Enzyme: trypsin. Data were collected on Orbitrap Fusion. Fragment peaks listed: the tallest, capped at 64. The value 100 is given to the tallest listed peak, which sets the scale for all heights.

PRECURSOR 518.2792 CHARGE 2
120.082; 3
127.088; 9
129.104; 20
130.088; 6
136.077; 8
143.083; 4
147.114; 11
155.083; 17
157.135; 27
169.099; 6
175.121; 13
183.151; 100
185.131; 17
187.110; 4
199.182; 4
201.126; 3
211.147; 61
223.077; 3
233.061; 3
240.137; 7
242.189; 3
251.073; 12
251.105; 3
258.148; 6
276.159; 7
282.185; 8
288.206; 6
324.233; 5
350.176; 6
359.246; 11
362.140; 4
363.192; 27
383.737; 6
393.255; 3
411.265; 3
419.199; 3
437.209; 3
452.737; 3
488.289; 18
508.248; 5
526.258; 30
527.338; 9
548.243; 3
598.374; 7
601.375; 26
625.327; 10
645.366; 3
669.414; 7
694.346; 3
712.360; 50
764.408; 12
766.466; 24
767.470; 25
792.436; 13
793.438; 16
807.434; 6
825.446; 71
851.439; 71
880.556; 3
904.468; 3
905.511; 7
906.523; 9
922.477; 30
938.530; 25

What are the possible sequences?
  LASM(diox)LEALR, 0.90

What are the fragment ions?
y7 851.44
y8 922.48
a2 157.14
y5 601.38
y4 488.29
b2 185.13
y1 175.12
y6 764.41
y3 359.25
y2 288.21
y8-H2O 904.47
y8-H2O 2+ 452.74